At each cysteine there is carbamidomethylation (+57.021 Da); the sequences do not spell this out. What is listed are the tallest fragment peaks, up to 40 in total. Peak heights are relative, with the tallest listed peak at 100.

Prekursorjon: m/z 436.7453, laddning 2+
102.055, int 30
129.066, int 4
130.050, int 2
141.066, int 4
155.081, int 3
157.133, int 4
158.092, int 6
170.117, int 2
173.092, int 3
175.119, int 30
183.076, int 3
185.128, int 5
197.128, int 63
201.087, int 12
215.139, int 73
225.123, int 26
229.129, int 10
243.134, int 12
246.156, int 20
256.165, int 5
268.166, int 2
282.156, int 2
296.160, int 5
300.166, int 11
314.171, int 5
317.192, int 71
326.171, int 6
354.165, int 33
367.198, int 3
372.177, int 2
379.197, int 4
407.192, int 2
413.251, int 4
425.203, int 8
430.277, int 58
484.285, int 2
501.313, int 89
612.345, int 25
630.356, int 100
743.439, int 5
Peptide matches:
#1 ELEALAAR (99%)
PTMs: none
Monoisotopic mass: 871.4763 Da
Share of listed intensity explained: 87%
Bonds covered: 7 of 7
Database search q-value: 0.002
Stretches of unproven order: none
Peak annotations:
102.055, int 30 [a1]
129.066, int 4 [?]
130.050, int 2 [?]
141.066, int 4 [?]
155.081, int 3 [?]
157.133, int 4 [int. AL-CO]
158.092, int 6 [y1-NH3]
170.117, int 2 [?]
173.092, int 3 [int. EA-CO]
175.119, int 30 [y1]
183.076, int 3 [int. EA-H2O]
185.128, int 5 [int. AL]
197.128, int 63 [?]
201.087, int 12 [int. EA]
215.139, int 73 [a2]
225.123, int 26 [b2-H2O]
229.129, int 10 [y2-NH3]
243.134, int 12 [b2]
246.156, int 20 [y2]
256.165, int 5 [int. ALA]
268.166, int 2 [?]
282.156, int 2 [?]
296.160, int 5 [int. LEA-H2O]
300.166, int 11 [y3-NH3]
314.171, int 5 [int. LEA]
317.192, int 71 [y3]
326.171, int 6 [?]
354.165, int 33 [b3-H2O]
367.198, int 3 [?]
372.177, int 2 [b3]
379.197, int 4 [?]
407.192, int 2 [?]
413.251, int 4 [y4-NH3]
425.203, int 8 [b4-H2O]
430.277, int 58 [y4]
484.285, int 2 [y5-NH3]
501.313, int 89 [y5]
612.345, int 25 [y6-H2O]
630.356, int 100 [y6]
743.439, int 5 [y7]

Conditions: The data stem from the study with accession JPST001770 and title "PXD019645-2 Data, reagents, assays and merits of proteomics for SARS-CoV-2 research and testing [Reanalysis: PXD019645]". Protein cleavage by trypsin. The instrument used was Orbitrap Fusion Lumos.